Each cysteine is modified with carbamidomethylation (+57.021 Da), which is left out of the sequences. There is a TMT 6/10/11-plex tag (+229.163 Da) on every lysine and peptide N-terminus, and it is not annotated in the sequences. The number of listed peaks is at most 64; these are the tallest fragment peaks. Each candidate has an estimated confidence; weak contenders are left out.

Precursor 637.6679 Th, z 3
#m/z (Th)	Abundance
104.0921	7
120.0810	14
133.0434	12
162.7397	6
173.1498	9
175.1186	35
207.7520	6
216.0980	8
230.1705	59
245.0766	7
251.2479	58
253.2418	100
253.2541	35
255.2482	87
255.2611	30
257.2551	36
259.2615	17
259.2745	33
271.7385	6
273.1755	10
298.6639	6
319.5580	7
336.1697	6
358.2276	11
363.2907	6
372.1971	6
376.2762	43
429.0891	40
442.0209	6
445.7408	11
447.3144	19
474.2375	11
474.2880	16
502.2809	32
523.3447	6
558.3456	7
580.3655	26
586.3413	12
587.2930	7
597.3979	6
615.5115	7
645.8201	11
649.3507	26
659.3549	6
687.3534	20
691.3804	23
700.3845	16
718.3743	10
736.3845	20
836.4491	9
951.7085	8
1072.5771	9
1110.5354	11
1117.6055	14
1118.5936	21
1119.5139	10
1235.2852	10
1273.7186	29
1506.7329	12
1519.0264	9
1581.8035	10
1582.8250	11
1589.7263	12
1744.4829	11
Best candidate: SGQFSQQDIDEAK (very strong, 99%)
PTMs: only the fixed ones | Monoisotopic mass: 1909.9787 Da | Precursor mass error: +1.6 ppm | Explained intensity: 23% | Measured neutral mass: 1909.982 Da
Fragment ions: 120.0810: imm(F), 230.1705: tag ion, 376.2762: y1, 447.3144: y2, 474.2880: a3, 502.2809: b3, 558.3456: y3-H2O, 649.3507: b4, 691.3804: y4, 718.3743: b5-H2O, 736.3845: b5

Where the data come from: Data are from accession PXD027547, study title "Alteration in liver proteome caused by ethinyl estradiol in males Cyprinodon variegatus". The sample was obtained from Cyprinodon variegatus. The study asks how the synthetic estrogen ethinyl estradiol changes the liver proteome of adult male sheepshead minnow. Fish were exposed to 100 ng/L ethinyl estradiol or a DMSO solvent control for 7 days. Five pools per treatment, each of three fish, were labelled in one TMT10-plex set and split into 8 fractions. The digesting enzyme was trypsin. The mass spectrometer used for acquisition was LTQ Orbitrap Elite.